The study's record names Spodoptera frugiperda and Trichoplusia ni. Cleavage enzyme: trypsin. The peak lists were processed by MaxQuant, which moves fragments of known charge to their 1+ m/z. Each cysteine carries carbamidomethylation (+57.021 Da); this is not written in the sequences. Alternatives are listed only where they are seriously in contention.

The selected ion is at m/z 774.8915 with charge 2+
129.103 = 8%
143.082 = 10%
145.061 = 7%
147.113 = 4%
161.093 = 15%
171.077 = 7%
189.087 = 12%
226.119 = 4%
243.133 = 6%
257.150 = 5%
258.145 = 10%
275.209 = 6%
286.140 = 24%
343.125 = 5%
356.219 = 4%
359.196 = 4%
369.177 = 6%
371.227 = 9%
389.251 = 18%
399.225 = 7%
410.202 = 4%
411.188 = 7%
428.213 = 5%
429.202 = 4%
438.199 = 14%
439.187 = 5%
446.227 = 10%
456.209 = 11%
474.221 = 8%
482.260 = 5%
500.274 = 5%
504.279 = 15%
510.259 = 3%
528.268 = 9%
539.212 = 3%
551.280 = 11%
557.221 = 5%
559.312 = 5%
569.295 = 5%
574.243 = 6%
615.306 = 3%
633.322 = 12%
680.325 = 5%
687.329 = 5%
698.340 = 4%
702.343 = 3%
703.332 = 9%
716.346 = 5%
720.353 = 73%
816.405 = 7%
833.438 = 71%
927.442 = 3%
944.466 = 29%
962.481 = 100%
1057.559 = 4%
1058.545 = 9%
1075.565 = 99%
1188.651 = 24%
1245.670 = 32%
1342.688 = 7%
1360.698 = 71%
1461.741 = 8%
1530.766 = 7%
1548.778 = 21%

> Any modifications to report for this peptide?
Yes, the peptide carries deamidation on N3.

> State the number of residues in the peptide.
Length: 14 residues.

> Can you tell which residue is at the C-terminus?
Lysine, i.e. K.

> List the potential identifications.
STN[Deamidated]GLLEISEDNKK, probability 99%

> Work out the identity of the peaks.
[(129.103, "y1-H2O"), (147.113, "y1"), (161.093, "a2"), (171.077, "b2-H2O"), (189.087, "b2"), (243.133, "int LE"), (275.209, "y2"), (286.140, "int N[Deamidated]GL"), (343.125, "b4-H2O"), (356.219, "int LLE"), (389.251, "y3"), (399.225, "int N[Deamidated]GLL"), (446.227, "a5"), (456.209, "b5-H2O"), (474.221, "b5"), (504.279, "y4"), (569.295, "b6-H2O"), (615.306, "y5-H2O"), (633.322, "y5"), (698.340, "b7-H2O"), (702.343, "y6-H2O"), (703.332, "y6-NH3"), (716.346, "b7"), (720.353, "y6"), (816.405, "y7-NH3"), (833.438, "y7"), (944.466, "y8-H2O"), (962.481, "y8"), (1057.559, "y9-H2O"), (1058.545, "y9-NH3"), (1075.565, "y9"), (1188.651, "y10"), (1245.670, "y11"), (1342.688, "y12-H2O"), (1360.698, "y12"), (1461.741, "y13"), (1548.778, "precursor")]

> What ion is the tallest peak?
The peak at m/z 962.481 belongs to y8, i.e. the last 8 residues (EISEDNKK), charge 1+.

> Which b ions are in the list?
b2, b5 and b7.